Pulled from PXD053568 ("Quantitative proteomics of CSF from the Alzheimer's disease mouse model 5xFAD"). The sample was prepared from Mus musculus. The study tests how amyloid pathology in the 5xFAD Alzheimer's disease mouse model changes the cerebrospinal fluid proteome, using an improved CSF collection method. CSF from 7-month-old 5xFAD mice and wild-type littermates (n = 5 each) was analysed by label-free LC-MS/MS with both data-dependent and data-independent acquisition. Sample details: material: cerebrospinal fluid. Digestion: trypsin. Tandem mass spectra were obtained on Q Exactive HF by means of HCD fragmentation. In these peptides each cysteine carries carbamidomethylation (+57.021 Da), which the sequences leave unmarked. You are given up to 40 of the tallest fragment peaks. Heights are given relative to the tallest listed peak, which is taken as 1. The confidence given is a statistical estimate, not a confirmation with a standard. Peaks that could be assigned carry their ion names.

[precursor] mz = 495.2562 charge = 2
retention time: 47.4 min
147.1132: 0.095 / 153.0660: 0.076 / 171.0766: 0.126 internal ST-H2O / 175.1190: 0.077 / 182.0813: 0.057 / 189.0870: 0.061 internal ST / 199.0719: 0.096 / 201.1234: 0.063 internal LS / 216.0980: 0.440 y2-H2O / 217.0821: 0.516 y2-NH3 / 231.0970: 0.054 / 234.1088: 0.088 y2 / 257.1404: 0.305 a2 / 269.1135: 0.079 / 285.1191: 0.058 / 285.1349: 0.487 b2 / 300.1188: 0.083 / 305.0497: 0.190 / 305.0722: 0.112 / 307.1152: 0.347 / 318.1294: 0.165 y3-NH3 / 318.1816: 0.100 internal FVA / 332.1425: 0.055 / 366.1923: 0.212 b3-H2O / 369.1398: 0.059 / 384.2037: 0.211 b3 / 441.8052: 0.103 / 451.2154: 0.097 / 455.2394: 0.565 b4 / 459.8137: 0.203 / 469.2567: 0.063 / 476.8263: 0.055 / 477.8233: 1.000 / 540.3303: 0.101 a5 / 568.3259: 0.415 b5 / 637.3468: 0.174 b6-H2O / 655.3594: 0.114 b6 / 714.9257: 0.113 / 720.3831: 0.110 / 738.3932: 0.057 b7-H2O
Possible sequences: {"HFVALSTNT": "confident"}
Modifications: none; Monoisotopic mass: 988.4978 Da; Explained intensity: 57%; Bonds covered: 6 of 8; Precursor neutral mass: 988.498 Da; Cleavage: one end was not made by the enzyme